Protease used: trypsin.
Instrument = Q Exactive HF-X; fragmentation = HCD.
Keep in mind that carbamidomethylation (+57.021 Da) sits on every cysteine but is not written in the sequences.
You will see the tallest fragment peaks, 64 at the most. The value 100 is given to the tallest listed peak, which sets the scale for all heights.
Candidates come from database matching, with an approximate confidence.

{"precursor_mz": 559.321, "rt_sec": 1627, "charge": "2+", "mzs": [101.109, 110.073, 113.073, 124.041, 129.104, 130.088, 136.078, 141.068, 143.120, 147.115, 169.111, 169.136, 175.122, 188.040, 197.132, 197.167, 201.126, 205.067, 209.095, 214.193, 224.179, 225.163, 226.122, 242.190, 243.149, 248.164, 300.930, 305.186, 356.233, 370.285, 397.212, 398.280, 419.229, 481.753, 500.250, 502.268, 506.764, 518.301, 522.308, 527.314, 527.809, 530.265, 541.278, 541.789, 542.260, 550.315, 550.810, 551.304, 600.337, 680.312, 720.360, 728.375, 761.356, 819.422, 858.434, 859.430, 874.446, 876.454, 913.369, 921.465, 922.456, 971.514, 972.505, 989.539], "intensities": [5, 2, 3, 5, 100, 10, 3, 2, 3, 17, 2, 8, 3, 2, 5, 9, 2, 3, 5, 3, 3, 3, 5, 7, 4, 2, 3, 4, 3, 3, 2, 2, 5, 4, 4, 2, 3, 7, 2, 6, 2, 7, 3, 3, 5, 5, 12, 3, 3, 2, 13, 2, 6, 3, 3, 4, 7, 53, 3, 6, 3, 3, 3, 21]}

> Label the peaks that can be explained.
- 101.11: a1
- 129.10: y1-H2O
- 130.09: y1-NH3
- 147.12: y1
- 214.19: a2
- 224.18: b2-H2O
- 225.16: b2-NH3
- 242.19: b2
- 248.16: y2
- 305.19: y3
- 370.29: a4
- 398.28: b4
- 419.23: y4
- 518.30: y5
- 550.32: prec-H2O²⁺
- 550.81: prec-NH3²⁺
- 600.34: b6
- 720.36: y7
- 819.42: y8
- 858.43: y9-H2O
- 859.43: y9-NH3
- 876.45: y9
- 971.51: b10
- 972.51: y10-NH3
- 989.54: y10

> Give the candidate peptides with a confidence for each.
KIGVSDVNGTK 99%
Further peaks fit a co-eluting peptide: NKINSYSYK/2 at m/z 558.80, with b2 243.15, b3 356.23, y3 397.21, y6 761.36, y7 874.45